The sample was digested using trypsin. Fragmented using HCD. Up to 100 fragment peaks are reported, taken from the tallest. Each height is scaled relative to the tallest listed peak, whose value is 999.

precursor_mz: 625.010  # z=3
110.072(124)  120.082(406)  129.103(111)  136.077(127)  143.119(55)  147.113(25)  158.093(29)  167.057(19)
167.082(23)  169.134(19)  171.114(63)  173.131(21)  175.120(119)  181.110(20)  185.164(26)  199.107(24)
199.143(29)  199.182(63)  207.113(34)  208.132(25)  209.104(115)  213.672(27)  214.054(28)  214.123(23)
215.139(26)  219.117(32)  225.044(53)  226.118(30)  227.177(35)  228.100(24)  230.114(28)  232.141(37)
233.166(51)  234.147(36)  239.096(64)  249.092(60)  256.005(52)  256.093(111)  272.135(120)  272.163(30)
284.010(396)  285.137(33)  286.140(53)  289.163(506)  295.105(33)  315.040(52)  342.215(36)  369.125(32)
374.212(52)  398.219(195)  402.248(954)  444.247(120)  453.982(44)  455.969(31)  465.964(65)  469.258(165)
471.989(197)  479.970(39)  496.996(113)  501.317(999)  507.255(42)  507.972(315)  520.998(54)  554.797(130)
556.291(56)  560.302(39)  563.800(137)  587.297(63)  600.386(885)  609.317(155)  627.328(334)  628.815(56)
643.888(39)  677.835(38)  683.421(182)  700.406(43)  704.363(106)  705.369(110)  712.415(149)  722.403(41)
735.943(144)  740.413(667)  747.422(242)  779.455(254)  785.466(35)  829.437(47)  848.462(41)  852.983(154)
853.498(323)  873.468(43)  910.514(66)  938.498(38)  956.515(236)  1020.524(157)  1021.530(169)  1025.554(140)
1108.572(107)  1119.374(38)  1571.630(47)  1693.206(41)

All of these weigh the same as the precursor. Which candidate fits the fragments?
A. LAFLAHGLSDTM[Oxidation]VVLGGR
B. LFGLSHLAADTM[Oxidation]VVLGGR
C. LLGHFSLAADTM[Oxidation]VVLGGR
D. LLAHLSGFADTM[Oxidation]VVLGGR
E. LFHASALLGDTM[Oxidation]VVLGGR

E
Series b and y, matched ions: 12 for A, 12 for B, 13 for C, 13 for D and 19 for E.

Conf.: 0.99
Interpreted peaks: y5 = 501.32 | y4 = 402.25 | y6 = 600.39 | b7 = 740.41 | y3 = 289.16 | imm. F = 120.08 | b6 = 627.33 | b8 = 853.50 | y7 = 747.42 | y10-CH4SO = 956.52 | b3 = 398.22 | y7-CH4SO = 683.42 | y10 M+1 = 1021.53 | b4 = 469.26 | y10 = 1020.52 | b6-H2O = 609.32 | a7 = 712.42 | b10 = 1025.55 | b11 2+ = 563.80 | b11-H2O 2+ = 554.80 | imm. H = 110.07 | y3-NH3 = 272.14 | y1 = 175.12 | internal HA = 209.10 | b9 = 910.51 | internal LL-CO = 199.18 | internal LG = 171.11 | internal TM[Oxidation] = 249.09 | b5 = 556.29 | internal LG-CO = 143.12 | internal LGD = 286.14 | y7 2+ = 374.21 | a2 = 233.17 | y8 = 848.46 | b7-H2O = 722.40 | y2 = 232.14 | y7-CH4SO 2+ = 342.22 | internal LL = 227.18 | internal FH = 285.14 | internal SAL = 272.16 | y1-NH3 = 158.09 | internal VV = 199.14 | internal ASA = 230.11 | internal HA-CO = 181.11